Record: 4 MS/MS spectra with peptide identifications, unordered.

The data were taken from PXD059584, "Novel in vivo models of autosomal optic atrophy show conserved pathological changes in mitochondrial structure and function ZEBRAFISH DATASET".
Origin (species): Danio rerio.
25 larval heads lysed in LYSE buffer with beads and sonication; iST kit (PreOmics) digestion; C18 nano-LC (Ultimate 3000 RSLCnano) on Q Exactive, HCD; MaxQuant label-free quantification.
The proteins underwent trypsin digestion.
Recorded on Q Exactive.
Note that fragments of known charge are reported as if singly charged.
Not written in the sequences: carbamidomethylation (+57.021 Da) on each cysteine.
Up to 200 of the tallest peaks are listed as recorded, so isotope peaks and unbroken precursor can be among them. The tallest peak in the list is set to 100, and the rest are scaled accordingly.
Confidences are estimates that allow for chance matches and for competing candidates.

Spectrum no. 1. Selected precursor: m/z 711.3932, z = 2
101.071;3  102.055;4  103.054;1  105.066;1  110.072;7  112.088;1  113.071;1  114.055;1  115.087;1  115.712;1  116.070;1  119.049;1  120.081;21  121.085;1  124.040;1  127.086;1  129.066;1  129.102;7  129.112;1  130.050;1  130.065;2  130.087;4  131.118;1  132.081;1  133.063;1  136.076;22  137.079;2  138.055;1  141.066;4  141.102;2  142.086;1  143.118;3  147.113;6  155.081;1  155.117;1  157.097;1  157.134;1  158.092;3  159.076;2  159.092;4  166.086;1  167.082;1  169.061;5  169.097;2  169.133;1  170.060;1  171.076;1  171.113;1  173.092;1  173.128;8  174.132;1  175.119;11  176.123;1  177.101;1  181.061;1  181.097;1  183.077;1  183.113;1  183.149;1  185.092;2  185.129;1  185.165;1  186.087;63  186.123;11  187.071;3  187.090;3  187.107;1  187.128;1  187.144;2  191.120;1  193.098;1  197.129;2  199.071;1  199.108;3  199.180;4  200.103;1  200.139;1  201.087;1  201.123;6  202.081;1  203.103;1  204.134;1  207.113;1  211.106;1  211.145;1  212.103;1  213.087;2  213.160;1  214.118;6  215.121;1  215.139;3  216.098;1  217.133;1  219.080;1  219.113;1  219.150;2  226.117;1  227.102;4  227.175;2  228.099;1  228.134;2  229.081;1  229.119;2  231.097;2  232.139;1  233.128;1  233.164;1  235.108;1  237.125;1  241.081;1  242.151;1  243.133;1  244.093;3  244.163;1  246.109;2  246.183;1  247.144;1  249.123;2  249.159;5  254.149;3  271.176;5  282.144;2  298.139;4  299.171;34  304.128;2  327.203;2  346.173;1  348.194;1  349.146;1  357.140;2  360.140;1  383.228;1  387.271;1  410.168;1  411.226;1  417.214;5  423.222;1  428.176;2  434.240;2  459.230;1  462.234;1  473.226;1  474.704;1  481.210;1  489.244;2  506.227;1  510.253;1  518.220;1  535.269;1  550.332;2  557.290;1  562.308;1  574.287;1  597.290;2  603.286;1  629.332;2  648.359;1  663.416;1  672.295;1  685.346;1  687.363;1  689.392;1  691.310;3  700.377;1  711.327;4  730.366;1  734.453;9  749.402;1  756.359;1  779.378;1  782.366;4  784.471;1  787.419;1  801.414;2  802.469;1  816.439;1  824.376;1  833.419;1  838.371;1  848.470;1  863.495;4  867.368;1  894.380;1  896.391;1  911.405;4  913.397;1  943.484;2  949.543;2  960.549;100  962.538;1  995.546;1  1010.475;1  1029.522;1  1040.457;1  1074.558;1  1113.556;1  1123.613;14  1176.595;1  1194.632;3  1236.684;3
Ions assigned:
- imm(E), 102.055
- imm(R-NH3), 112.088
- imm(R), 129.112
- imm(Y), 136.076
- imm(Y) 13C, 137.079
- int AL-CO, 157.134
- a2, 158.092
- b2-NH3, 169.061
- int EA-CO, 173.092
- y1, 175.119
- y1 13C, 176.123
- int EA-H2O, 183.077
- int AL, 185.129
- int LV-CO, 185.165
- b2, 186.087
- b2 13C, 187.090
- int PE-CO, 199.108
- int NL-CO, 200.139
- int EA, 201.087
- int LV, 213.160
- int PE, 227.102
- int NL, 228.134
- a3, 271.176
- b3-NH3, 282.144
- int PEA, 298.139
- b3, 299.171
- y3, 387.271
- a4, 434.240
- b4, 462.234
- y4, 550.332
- y9 2+, 562.308
- int PEALY, 574.287
- y5, 663.416
- y6, 734.453
- y7, 863.495
- y8, 960.549
- y9, 1123.613
- y10, 1236.684
Call: ANLYPEALYLVR
Probability correct: 99%

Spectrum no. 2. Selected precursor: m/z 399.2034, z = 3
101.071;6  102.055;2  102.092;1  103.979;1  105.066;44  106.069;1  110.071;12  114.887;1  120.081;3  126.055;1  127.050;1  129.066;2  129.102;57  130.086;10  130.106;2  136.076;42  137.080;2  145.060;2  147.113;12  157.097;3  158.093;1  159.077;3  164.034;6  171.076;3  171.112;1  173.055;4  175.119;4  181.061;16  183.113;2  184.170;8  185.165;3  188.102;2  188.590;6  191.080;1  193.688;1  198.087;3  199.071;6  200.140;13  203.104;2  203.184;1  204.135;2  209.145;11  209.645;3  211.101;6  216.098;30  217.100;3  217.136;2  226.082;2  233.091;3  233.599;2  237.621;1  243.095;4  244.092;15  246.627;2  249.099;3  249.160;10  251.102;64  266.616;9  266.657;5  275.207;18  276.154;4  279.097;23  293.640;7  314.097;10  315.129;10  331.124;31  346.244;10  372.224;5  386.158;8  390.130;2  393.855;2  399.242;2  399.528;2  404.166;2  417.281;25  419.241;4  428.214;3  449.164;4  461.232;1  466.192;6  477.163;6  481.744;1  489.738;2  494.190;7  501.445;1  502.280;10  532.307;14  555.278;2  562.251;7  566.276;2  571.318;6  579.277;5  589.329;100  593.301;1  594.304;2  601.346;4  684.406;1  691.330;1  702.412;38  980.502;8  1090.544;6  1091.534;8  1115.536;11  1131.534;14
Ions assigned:
- imm(Q), 101.071
- y1-H2O, 129.102
- y1-NH3, 130.086
- y1-H2O 13C, 130.106
- imm(Y), 136.076
- imm(Y) 13C, 137.080
- int GD-CO, 145.060
- y1, 147.113
- int IG, 171.112
- int GD, 173.055
- a2, 188.102
- b2-H2O, 198.087
- b2-NH3, 199.071
- int AK, 200.140
- y4 2+, 209.145
- y4 2+ 13C, 209.645
- b2, 216.098
- b2 13C, 217.100
- int QD, 244.092
- int DY-CO, 251.102
- y5 2+, 266.657
- y2, 275.207
- int DY, 279.097
- b3-NH3, 314.097
- int GDAA, 315.129
- b3, 331.124
- y3, 346.244
- y4, 417.281
- a4, 466.192
- b4-NH3, 477.163
- b4, 494.190
- y5, 532.307
- y6-H2O, 571.318
- y6, 589.329
- y7-H2O, 684.406
- y7, 702.412
- y9, 980.502
- y10-H2O, 1090.544
- y10-NH3, 1091.534
Call: SQDYIGDAAKK
Probability correct: 99%

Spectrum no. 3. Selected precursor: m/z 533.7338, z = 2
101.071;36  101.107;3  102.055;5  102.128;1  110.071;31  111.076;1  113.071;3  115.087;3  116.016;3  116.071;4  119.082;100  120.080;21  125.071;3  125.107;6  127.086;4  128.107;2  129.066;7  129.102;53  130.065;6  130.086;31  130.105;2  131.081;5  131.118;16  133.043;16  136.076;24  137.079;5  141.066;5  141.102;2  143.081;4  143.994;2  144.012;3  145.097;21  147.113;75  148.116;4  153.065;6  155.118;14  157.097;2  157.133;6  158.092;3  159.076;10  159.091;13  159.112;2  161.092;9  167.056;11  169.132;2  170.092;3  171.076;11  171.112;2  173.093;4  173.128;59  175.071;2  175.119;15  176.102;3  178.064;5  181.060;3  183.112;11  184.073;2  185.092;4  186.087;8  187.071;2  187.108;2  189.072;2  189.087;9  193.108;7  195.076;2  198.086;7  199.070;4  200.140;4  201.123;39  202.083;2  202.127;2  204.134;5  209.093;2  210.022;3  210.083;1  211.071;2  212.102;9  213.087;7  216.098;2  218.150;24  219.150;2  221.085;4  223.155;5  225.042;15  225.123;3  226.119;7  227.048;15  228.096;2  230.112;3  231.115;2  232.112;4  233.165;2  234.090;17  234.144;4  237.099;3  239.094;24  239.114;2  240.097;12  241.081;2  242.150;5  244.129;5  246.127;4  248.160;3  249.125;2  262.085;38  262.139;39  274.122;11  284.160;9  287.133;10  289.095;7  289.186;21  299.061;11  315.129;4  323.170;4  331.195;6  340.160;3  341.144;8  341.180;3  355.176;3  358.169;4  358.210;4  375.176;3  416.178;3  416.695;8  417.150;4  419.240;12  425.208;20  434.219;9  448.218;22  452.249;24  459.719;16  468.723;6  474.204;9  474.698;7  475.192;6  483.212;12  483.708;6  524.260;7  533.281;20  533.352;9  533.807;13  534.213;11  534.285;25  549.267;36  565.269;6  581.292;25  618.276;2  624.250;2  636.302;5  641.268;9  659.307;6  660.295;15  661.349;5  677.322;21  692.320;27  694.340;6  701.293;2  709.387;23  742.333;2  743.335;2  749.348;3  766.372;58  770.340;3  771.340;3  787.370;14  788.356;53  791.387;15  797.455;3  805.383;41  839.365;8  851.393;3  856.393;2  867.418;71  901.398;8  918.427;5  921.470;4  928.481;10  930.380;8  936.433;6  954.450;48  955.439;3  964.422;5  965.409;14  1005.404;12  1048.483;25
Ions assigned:
- imm(Q), 101.071
- imm(K), 101.107
- y1-H2O, 129.102
- y1-NH3, 130.086
- y1-H2O 13C, 130.105
- imm(C(cam)), 133.043
- y1, 147.113
- y1 13C, 148.116
- imm(W), 159.091
- a2, 234.090
- y2-H2O, 244.129
- b2, 262.085
- y2, 262.139
- int QQT-H2O, 340.160
- int QQT, 358.169
- y3, 448.218
- y7-H2O 2+, 474.204
- y7-NH3 2+, 474.698
- y7 2+, 483.212
- y4, 549.267
- y5-NH3, 660.295
- y5, 677.322
- y6-H2O, 787.370
- y6-NH3, 788.356
- y6, 805.383
- y7, 965.409
Call: TCQQTWDK
Probability correct: 99%

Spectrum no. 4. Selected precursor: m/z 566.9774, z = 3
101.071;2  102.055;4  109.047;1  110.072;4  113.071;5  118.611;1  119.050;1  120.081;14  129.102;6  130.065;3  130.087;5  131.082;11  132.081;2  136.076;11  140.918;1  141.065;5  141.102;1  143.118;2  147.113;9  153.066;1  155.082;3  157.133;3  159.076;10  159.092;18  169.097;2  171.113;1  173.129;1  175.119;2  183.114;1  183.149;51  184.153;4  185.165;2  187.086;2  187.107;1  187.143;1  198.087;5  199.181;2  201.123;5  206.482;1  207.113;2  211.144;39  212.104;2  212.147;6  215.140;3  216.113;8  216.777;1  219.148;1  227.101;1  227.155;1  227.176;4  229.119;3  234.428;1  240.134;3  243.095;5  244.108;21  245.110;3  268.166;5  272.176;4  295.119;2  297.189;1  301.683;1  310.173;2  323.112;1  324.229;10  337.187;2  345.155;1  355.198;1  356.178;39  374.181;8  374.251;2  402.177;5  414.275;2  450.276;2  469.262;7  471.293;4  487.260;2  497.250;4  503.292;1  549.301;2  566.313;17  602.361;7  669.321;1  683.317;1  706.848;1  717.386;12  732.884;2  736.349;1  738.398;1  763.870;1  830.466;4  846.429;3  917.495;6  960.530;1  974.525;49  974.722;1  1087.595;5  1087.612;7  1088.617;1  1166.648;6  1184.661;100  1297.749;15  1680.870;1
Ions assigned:
- imm(E), 102.055
- y1-H2O, 129.102
- y1-NH3, 130.087
- a2, 131.082
- b2-H2O, 141.065
- int IG-CO, 143.118
- y1, 147.113
- b2, 159.076
- imm(W), 159.092
- int IG, 171.113
- int IP-CO, 183.149
- int IP-CO 13C, 184.153
- b3-H2O, 198.087
- y2-NH3, 201.123
- int IP, 211.144
- int IP 13C, 212.147
- int GW-CO, 216.113
- int LD, 229.119
- int GW, 244.108
- int GW 13C, 245.110
- int PIG, 268.166
- y5 2+, 301.683
- int IPI, 324.229
- int TGW, 345.155
- int PIGS, 355.198
- a4, 374.181
- y3, 374.251
- b4, 402.177
- b5-H2O, 497.250
- y4, 503.292
- y5, 602.361
- y6, 717.386
- b14-NH3 2+, 732.884
- y7, 830.466
- y8, 917.495
- y9, 974.525
- y10, 1087.612
- y10 13C, 1088.617
- y11-H2O, 1166.648
- y11, 1184.661
- y12, 1297.749
Call: GTGWIPIGSLDVERAK
Probability correct: 99%